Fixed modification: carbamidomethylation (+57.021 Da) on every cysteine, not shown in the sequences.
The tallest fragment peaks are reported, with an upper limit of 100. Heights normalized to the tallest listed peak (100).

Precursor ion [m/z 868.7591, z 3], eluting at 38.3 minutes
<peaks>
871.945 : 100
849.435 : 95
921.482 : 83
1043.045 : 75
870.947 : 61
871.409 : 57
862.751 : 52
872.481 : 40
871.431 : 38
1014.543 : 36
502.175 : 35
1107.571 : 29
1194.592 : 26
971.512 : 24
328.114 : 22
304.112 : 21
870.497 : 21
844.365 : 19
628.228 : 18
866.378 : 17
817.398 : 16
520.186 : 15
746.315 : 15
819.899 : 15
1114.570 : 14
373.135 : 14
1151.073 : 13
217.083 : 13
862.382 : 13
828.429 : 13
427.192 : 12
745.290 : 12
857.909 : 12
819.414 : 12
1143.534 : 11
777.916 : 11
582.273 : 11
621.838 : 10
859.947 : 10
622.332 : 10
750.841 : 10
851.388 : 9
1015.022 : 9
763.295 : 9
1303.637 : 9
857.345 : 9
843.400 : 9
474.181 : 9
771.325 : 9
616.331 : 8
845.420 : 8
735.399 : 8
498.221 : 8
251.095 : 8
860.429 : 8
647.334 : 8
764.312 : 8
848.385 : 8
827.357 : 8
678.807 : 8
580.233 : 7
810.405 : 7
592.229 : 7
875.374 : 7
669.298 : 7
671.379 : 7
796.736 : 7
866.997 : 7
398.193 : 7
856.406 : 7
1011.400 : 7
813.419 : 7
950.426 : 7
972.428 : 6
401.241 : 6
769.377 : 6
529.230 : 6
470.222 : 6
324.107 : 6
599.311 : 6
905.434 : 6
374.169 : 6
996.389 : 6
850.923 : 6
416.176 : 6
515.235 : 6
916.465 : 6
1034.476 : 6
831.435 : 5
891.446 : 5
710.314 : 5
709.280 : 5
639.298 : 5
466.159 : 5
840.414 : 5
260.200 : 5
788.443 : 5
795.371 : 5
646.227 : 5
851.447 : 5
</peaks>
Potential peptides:
#1 SESSEGSVVSDAQVKPTVSPESLER, probability 0.99
Modifications: none
Calculated mass: 2603.2562 Da
Share of listed intensity explained: 43%
Bond coverage: 15 of 24
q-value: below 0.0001
Precursor neutral mass: 2603.255 Da
Order taken from the database: S1-E2, S7-V8, D11-A12, P16-T17, S19-L23, E24-R25
Fragment annotation:
b(2): 217.083
b(3): 304.112
b(4)-H2O: 373.135
b(5)-H2O: 502.175
b(5): 520.186
y(11)^2: 621.838
b(7)-H2O: 646.227
y(12)^2: 671.379
y(13)^2: 735.399
b(8)-H2O: 745.290
y(23)^3: 796.736
y(7): 817.398
y(15)-H2O^2: 819.414
y(15)^2: 828.429
b(9)-H2O: 844.365
b(9): 862.382
p-H2O^3: 862.751
y(16)^2: 871.945
y(8): 916.465
y(17)^2: 921.482
y(19)^2: 1014.543
y(20)^2: 1043.045
y(21)^2: 1107.571
y(10): 1114.570
b(23)^2: 1151.073
y(23)^2: 1194.592

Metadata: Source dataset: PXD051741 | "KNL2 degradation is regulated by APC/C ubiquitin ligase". Organism(s): Arabidopsis thaliana. Recorded for this sample: extract: IgG bead affinity purification, in-gel tryptic digest. Proteins were subjected to digestion with trypsin. Data acquired on maXis.